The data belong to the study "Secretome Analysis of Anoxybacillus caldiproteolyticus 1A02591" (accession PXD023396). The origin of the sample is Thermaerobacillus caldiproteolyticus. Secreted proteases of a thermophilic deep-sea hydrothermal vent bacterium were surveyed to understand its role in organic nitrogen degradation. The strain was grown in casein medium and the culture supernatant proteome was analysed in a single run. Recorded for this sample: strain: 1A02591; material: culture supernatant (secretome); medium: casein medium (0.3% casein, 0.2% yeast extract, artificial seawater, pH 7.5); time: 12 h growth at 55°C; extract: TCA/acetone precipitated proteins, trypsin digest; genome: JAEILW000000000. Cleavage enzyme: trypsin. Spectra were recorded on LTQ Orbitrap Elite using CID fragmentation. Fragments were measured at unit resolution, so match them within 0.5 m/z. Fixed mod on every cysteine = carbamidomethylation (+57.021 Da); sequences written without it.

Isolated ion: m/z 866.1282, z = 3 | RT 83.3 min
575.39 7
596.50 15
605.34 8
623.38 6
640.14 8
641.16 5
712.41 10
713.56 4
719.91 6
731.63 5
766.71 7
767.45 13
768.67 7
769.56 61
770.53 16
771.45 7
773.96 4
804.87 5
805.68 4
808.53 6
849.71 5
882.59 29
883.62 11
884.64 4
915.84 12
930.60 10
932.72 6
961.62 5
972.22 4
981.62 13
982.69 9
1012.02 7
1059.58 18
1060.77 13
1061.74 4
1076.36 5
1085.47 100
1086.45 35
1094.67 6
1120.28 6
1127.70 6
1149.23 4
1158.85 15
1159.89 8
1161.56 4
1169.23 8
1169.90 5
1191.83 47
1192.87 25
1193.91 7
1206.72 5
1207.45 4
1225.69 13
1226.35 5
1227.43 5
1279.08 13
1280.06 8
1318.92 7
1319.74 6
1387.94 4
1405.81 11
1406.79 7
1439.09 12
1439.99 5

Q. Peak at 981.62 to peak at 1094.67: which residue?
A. Observed 113.05, residue mass 113.08, matched to leucine or isoleucine (L/I).

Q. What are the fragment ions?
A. y5 575.39; y11++ 596.50; y12++ 640.14; y6 712.41; y6 13C 713.56; b7 767.45; y7 769.56; y7 13C 770.53; b14++ 808.53; y8 882.59; y8 13C 883.62; y16++ 915.84; b8 930.60; y17++ 972.22; y9 981.62; y9 13C 982.69; b9 1059.58; b9 13C 1060.77; y19++ 1085.47; y10 1094.67; y20++ 1149.23; b10 1158.85; b10 13C 1159.89; b21++ 1169.23; y11 1191.83; y11 13C 1192.87; y21++ 1206.72; b22++ 1225.69; y12 1279.08; y12 13C 1280.06; b11 1318.92; b11 13C 1319.74; b12 1405.81; b12 13C 1406.79; y13 1439.09; y13 13C 1439.99

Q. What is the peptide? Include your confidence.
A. ALDKPEIYEVCSPLVIGHSEVLK
How sure: 99%

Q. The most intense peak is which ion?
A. mz=1085.47; ion=y19++; description=the last 19 residues (PEIYEVCSPLVIGHSEVLK), charge 2+

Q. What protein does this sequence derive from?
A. 4-hydroxythreonine-4-phosphate dehydrogenase (HNR31_002815, A0A7V9Z8J0), residues 27 to 49.